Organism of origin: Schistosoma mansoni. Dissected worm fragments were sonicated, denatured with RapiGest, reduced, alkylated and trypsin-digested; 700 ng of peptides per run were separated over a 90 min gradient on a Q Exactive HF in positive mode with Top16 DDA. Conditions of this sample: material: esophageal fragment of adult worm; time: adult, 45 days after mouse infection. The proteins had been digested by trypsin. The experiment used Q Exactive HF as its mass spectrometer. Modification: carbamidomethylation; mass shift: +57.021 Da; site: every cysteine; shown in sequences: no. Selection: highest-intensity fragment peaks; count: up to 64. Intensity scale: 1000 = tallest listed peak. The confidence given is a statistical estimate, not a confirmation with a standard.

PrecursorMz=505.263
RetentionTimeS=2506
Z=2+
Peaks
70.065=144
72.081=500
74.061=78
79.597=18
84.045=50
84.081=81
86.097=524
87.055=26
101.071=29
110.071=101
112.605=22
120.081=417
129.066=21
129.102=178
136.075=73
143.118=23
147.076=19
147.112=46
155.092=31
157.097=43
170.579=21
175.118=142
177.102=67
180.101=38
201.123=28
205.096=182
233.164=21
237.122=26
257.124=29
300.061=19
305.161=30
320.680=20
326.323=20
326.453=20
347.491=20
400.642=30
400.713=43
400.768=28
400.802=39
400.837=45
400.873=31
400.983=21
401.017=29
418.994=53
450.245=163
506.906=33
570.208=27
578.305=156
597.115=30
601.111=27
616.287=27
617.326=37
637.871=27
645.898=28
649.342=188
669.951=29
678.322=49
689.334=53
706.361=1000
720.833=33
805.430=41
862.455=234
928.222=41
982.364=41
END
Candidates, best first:
* FGVGAQGAFR [0.99]
Modifications: none
Theoretical neutral mass: 1008.5141 Da
Matched intensity: 62%
Backbone bonds with an ion: 7 of 9
Stretches of unproven order: G7-F9
Assignments:
72.08	imm V
84.05	imm Q-NH3
101.07	imm Q
120.08	imm F
129.07	internal GA
129.10	internal GV-CO
157.10	internal GV
175.12	y1
177.10	a2
205.10	b2
257.12	internal GAQ
305.16	y2-NH3
450.25	y4
578.31	y5
649.34	y6
689.33	y7-NH3
706.36	y7
805.43	y8
862.46	y9